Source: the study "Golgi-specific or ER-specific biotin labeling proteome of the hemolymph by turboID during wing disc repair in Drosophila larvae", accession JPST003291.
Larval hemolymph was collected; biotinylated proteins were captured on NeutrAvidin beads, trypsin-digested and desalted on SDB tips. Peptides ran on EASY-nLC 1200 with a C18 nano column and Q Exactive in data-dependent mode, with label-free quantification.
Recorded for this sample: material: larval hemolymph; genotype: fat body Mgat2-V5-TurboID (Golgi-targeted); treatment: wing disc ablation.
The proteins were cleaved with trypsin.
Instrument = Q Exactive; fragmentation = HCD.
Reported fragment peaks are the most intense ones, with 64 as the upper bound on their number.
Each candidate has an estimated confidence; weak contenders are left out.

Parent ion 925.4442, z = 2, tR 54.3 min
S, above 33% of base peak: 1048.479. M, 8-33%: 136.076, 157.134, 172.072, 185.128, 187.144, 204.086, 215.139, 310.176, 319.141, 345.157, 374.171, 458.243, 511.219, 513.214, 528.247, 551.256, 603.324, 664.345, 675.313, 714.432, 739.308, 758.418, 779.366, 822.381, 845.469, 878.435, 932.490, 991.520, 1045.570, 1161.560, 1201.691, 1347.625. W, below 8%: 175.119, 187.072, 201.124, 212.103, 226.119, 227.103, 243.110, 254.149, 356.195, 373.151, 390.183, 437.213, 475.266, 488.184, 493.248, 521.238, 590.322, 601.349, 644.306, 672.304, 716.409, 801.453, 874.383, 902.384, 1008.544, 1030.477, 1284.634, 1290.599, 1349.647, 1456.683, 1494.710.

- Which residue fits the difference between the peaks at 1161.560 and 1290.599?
  The separation is 129.039, consistent with glutamate (E) at residue mass 129.043.

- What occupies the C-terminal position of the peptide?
  K (lysine).

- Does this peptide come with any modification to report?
  Yes, the following: dioxidation on W13.

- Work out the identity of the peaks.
  136.076: immonium Y, 157.134: a2, 185.128: b2, 243.110: ANG internal, 310.176: y2, 319.141: NGF internal, 356.195: b4, 374.171: PEF internal, 511.219: y3-NH3, 513.214: FFW[Dioxidation] internal, 521.238: PEFF internal, 528.247: y3, 672.304: b7-NH3, 675.313: y4, 739.308: PEFFW[Dioxidation] internal, 822.381: y5, 1048.479: y7, 1161.560: y8, 1290.599: y9, 1347.625: y10

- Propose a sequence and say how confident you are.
  LANGFGEIPEFFW[Dioxidation]YK
Estimated probability: 0.90

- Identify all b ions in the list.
  b2 and b4.

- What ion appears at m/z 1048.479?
  The ion y7 gives the peak at m/z 1048.479; it corresponds to the last 7 residues (PEFFWYK), charge 1+.

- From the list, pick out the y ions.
  y2, y3, y4, y5, y7, y8, y9 and y10.

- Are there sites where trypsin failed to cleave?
  Missed sites: 0.